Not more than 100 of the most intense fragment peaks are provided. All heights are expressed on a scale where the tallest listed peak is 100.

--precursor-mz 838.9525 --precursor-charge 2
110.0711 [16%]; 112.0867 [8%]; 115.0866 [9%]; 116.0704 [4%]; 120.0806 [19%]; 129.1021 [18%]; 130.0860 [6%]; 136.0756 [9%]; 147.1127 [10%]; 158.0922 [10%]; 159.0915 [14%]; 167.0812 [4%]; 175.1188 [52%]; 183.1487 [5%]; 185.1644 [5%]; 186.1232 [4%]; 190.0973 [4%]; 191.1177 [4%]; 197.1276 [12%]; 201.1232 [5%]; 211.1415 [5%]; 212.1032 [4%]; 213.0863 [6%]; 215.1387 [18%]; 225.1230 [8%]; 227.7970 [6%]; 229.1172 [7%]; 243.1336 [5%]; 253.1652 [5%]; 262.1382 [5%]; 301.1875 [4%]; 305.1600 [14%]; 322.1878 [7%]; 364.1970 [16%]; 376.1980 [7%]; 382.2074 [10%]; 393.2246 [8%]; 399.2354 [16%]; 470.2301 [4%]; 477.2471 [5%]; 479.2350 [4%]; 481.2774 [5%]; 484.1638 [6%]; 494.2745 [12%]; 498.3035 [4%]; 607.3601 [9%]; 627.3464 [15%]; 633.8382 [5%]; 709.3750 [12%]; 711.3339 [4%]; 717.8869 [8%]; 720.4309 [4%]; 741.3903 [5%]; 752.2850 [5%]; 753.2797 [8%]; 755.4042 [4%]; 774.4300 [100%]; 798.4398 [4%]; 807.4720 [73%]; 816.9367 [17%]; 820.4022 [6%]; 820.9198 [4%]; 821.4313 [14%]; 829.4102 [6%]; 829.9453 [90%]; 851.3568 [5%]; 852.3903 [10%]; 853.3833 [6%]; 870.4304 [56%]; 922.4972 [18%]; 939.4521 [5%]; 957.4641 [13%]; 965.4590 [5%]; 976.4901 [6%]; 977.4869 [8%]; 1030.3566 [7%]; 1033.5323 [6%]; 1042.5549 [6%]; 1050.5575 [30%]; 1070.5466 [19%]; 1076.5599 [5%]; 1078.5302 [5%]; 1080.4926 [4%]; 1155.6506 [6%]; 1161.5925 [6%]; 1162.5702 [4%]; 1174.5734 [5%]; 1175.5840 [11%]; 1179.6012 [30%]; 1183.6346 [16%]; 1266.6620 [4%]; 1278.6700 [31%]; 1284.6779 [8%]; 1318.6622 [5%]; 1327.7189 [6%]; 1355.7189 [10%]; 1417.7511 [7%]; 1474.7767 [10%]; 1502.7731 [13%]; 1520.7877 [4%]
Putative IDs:
1. ELRVEQDSLLTAFR | 0.99
Calculated mass: 1675.8893 Da; Error: +0.7 ppm; Backbone bonds with an ion: 13 of 13; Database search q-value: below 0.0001; Protein match: Ataxin-10 (Atxn10, P28658); Location: 120-133; Residues whose order the peaks leave open: none
Assigned peaks: 175.1188: y1, 322.1878: y2, 393.2246: y3, 494.2745: y4, 607.3601: y5, 807.4720: y7, 922.4972: y8, 1050.5575: y9, 1179.6012: y10, 1278.6700: y11, 717.8869: y12^2, 774.4300: y13^2, 243.1336: b2, 399.2354: b3, 498.3035: b4, 627.3464: b5, 755.4042: b6, 870.4304: b7, 957.4641: b8, 479.2350: b8^2, 1070.5466: b9, 1183.6346: b10, 1284.6779: b11, 1355.7189: b12, 1502.7731: b13, 158.0922: y1-17, 305.1600: y2-17, 376.1980: y3-17, 477.2471: y4-17, 1033.5323: y9-17, 1161.5925: y10-18, 1162.5702: y10-17, 1417.7511: y12-17, 709.3750: y12-17^2, 225.1230: b2-18, 382.2074: b3-17, 481.2774: b4-17, 939.4521: b8-18, 470.2301: b8-18^2, 1266.6620: b11-18, 633.8382: b11-18^2, 215.1387: a2, 1042.5549: a9, 1327.7189: a12, 829.9453: parent-18^2, 201.1232: internal SL, 229.1172: internal VE, 112.0867: R-17 immonium, 120.0806: F immonium

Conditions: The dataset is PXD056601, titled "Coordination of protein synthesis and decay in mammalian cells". This sample is of Mus musculus origin. Digestion enzyme: trypsin. Instrument = Orbitrap Exploris 480; fragmentation = HCD.